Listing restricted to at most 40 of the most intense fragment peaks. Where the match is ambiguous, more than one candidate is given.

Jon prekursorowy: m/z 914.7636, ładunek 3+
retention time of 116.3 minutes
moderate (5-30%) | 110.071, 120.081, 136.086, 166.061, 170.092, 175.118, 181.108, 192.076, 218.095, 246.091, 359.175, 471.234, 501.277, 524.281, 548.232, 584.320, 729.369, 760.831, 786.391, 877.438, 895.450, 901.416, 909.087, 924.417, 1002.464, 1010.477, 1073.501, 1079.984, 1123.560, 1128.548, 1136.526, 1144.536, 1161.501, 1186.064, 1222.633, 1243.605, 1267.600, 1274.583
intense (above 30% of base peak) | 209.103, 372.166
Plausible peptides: {"AHYVLMNVEAPQEVIDELETTFR plus a calcium ion in place of two protons (+37.947 Da), site not determined": 0.90}
Precursor neutral mass: 2741.269 Da
Fragment assignments:
m/z 175.118: y1
m/z 524.281: y4
m/z 895.450: y7
m/z 1010.477: y8
m/z 1123.560: y9
m/z 1222.633: y10
m/z 1079.984: y18²⁺
m/z 1136.526: y19²⁺
m/z 1186.064: y20²⁺
m/z 1267.600: y21²⁺
m/z 209.103: b2
m/z 372.166: b3
m/z 471.234: b4
m/z 584.320: b5
m/z 548.232: b9²⁺
m/z 760.831: b13²⁺
m/z 924.417: b16²⁺
m/z 877.438: y7-H2O
m/z 181.108: a2
m/z 909.087: parent-NH3³⁺
m/z 218.095: int MN-CO
m/z 246.091: int MN
m/z 359.175: int LMN
m/z 110.071: H immonium
m/z 120.081: F immonium

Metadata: Recorded for this sample: material: cell-free expression reaction (PURE system); time: 16 h at 37 °C; extract: tryptic digest. Digestion: trypsin. The measurements were made on Q Exactive.